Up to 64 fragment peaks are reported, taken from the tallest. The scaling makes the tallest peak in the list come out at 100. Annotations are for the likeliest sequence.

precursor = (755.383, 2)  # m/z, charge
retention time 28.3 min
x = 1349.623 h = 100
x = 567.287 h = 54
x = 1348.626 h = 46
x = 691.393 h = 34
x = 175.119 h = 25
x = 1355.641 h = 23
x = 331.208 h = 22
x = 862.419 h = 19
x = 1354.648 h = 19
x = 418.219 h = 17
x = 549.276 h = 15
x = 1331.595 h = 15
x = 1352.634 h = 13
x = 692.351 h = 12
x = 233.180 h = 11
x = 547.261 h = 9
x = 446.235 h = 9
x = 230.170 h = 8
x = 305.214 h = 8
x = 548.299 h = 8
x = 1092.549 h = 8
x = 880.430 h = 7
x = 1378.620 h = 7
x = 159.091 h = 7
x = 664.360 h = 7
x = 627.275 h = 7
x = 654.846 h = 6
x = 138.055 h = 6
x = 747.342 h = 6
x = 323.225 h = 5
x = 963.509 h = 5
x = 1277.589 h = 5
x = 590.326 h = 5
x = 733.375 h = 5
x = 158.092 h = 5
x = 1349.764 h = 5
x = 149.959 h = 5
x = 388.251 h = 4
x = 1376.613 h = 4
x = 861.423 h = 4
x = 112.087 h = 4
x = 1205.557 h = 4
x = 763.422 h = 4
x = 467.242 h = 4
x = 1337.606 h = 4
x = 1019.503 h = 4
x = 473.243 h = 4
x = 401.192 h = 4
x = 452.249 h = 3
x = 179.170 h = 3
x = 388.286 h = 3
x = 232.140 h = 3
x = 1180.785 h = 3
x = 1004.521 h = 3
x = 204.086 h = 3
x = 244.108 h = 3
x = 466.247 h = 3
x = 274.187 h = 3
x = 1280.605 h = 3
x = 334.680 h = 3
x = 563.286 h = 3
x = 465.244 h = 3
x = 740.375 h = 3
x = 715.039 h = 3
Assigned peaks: 175.119 is y1; 232.140 is y2; 418.219 is y3; 547.261 is y4; 747.342 is y6; 590.326 is y7^2; 654.846 is y8^2; 763.422 is b4; 963.509 is b6; 1092.549 is b7; 158.092 is y1-NH3; 401.192 is y3-NH3; 112.087 is immonium R-NH3; 159.091 is immonium W; 305.214 is tag ion
Putative IDs:
1. SNEK(tmtpro)AEEWGR (very strong, 99%)
Formula: C58[13C]7H101N17[15N]2O22; Intensity explained: 18%; Cleavages seen: 7 of 9; Precursor neutral mass: 1508.751 Da

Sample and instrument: In terms of species, the sample is from Homo sapiens. Cleaved with trypsin. Fragmentation: HCD; instrument: Orbitrap Exploris 480.